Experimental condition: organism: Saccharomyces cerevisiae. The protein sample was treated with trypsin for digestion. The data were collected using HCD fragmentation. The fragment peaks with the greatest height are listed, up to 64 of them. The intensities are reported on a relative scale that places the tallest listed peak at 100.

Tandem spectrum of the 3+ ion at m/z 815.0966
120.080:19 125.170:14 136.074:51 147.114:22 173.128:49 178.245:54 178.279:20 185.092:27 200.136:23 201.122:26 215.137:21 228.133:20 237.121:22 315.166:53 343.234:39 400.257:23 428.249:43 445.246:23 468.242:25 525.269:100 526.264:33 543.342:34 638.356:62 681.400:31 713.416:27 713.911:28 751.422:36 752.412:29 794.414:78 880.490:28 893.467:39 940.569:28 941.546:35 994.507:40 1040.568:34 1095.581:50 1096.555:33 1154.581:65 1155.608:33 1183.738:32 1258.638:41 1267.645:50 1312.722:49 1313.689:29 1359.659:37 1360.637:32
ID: SLNILNNTTLTYTNELIGSSFK - firm, 99%
Theoretical neutral mass: 2442.2642 Da | Share of listed intensity explained: 43% | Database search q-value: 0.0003 | Order not shown by the fragments: S1-L2, L5-L10, S19-F21
Assigned peaks: 120.080 -> F immonium, 136.074 -> Y immonium, 147.114 -> y1, 173.128 -> a2, 201.122 -> b2, 228.133 -> internal LN, 315.166 -> b3, 400.257 -> a4, 428.249 -> b4, 468.242 -> y4, 525.269 -> y5, 638.356 -> y6, 751.422 -> y7, 880.490 -> y8, 994.507 -> y9, 1095.581 -> y10, 1258.638 -> y11, 1359.659 -> y12